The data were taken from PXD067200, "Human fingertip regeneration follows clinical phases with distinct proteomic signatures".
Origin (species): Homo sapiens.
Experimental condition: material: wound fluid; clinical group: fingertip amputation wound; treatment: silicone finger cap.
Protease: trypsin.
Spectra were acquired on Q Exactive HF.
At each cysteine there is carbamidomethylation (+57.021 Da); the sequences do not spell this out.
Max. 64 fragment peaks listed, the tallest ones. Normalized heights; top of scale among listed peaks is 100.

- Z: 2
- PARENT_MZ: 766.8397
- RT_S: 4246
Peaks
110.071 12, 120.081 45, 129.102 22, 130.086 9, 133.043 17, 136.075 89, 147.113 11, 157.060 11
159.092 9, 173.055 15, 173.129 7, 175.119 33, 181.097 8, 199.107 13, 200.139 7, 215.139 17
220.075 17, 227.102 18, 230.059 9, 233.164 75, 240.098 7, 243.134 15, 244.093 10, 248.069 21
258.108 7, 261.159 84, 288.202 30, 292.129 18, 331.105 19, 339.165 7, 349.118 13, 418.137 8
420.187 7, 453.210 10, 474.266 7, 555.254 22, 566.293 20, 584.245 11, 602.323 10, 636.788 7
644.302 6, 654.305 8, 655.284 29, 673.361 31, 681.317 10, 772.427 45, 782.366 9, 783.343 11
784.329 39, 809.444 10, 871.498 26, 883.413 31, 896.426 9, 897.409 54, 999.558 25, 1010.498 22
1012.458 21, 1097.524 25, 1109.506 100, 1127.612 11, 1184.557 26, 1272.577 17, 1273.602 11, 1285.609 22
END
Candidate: not identified
Precursor neutral mass: 1531.665 Da